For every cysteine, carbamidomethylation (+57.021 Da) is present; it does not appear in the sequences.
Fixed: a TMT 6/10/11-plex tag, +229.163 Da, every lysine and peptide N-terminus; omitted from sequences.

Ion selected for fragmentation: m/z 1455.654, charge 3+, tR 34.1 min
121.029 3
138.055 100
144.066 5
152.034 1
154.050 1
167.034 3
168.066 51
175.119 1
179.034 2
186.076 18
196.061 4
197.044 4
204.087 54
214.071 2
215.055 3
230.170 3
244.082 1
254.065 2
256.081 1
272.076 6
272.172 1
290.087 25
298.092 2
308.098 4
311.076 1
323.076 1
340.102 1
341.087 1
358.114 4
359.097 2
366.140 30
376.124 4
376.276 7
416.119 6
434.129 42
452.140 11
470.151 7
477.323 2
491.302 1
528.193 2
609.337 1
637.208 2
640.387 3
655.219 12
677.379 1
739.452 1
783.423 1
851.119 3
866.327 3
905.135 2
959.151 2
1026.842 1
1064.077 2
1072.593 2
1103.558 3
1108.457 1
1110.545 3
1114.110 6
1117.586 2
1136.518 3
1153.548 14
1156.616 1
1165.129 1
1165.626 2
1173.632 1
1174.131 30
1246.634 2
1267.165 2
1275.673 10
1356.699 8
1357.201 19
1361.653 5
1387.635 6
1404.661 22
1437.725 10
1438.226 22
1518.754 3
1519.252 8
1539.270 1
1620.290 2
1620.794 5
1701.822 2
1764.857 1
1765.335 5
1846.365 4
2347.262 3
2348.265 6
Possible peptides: {"TIEQERNASFVYTK carrying about 2221 Da of N-glycan of unsettled composition": "90%"}
Fragment assignments: HexNAc fragment oxonium 138.055, HexNAc fragment oxonium 144.066, HexNAc-2H2O oxonium 168.066, HexNAc-H2O oxonium 186.076, HexNAc oxonium 204.087, whole tag 230.170, NeuGc-H2O oxonium 290.087, NeuGc oxonium 308.098, HexHexNAc oxonium 366.140, y1 376.276, y2 477.323, Hex2HexNAc oxonium 528.193, y3 640.387, y4 739.452, Y0++ 1072.593, Y1++ 1174.131, Y2++ 1275.673, Y3++ 1356.699, Y3++ 13C 1357.201, Y4++ 1437.725, Y4++ 13C 1438.226, Y5++ 1518.754, Y5++ 13C 1519.252, Y1 2347.262, Y1 13C 2348.265

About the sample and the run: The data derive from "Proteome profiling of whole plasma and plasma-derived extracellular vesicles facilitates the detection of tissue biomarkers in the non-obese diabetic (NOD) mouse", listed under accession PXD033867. Source organism: Mus musculus. Sample details: strain: NOD; fraction: HiRIEF fraction 01. Peptides were generated by digestion with trypsin. Setup: Q Exactive HF, HCD.